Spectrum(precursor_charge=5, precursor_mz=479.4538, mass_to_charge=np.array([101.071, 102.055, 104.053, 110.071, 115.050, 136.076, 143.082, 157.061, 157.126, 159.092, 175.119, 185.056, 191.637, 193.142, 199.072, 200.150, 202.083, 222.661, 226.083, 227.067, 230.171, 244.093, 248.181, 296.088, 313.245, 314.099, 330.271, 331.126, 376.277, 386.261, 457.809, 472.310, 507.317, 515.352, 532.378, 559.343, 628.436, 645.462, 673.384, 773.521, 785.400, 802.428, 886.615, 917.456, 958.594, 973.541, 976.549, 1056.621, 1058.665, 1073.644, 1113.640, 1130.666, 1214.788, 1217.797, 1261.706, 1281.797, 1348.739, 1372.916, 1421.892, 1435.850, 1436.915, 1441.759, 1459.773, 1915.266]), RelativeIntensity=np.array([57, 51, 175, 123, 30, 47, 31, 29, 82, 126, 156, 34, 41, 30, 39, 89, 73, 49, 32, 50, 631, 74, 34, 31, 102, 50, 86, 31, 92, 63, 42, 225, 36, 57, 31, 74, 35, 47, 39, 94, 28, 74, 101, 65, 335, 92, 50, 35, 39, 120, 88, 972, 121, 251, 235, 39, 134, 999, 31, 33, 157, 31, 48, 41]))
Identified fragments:
175.119	y1
532.378	y2
645.462	y3
773.521	y4
1073.644	y6
1130.666	y7
1261.706	y8
1348.739	y9
472.310	b2
559.343	b3
673.384	b4
802.428	b5
917.456	b6
515.352	y2-NH3
628.436	y3-NH3
1056.621	y6-NH3
1113.640	y7-NH3
1459.773	y10-NH3
785.400	b5-NH3
331.126	SNE internal
101.071	immonium Q
102.055	immonium E
104.053	immonium M
159.092	immonium W
230.171	intact tag
Suggested sequence: NK(tmt)SNEDQSMGNWQIK(tmt)R
Assignment confidence: secure
Competing matches: none close
Chemical formula: C95[13C]8H167N29[15N]2O32S; Theoretical neutral mass: 2392.2323 Da; Error: +0.1 ppm; Share of listed intensity explained: 49%; Cleavages seen: 13 of 15; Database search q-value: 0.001; Source protein: Prelamin-A/C (LMNA, P02545); Stretches of unproven order: N1-K2, N11-W12

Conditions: organism=Homo sapiens. The sample was digested using trypsin. The peptides were measured on Q Exactive HF-X. Where isotope peaks gave a fragment's charge, it was converted to its singly charged m/z.